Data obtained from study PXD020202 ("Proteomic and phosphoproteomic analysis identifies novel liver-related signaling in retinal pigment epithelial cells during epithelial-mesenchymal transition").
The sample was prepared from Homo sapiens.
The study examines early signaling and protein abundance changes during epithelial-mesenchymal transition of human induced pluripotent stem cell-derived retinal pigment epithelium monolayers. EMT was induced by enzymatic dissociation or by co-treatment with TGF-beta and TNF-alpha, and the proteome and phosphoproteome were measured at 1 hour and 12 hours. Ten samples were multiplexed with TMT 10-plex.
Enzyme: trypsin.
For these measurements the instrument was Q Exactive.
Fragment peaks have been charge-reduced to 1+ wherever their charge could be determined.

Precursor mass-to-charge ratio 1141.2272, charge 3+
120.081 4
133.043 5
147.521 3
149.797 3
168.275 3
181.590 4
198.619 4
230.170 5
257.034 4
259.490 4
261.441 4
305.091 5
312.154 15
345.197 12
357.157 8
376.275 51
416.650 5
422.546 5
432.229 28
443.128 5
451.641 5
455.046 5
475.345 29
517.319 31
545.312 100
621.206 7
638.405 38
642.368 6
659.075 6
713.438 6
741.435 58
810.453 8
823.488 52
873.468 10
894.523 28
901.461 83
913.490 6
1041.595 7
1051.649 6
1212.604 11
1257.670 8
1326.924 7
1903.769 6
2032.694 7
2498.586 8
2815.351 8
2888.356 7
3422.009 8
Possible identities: {"[TMT6plex]-DSLPVC[Carbamidomethyl]PVDASGC[Carbamidomethyl]FTTEVTDFAGQYVK[TMT6plex]": "very strong"}
Modifications: a TMT 6/10/11-plex tag on the N-terminus, carbamidomethylation on C6, carbamidomethylation on C13 and a TMT 6/10/11-plex tag on K27; Chemical formula: C145[13C]8H235N33[15N]2O49S2; Cleavages seen: 14 of 26; Neutral mass: 3420.660 Da
Interpreted peaks: y1+ (376.275); y2+ (475.345); y3+ (638.405); y5+ (823.488); y6+ (894.523); y7+ (1041.595); y9+ (1257.670); b1+ (345.197); b2+ (432.229); b3+ (545.312); b4+ (642.368); b5+ (741.435); b6+ (901.461); b9+ (1212.604); a3+ (517.319); a5+ (713.438); a6+ (873.468); internal-SGC[Carbamidomethyl] (305.091); internal-PVD (312.154); internal-PVC[Carbamidomethyl] (357.157); immonium F (120.081); immonium C(cam) (133.043); tag ion (230.170)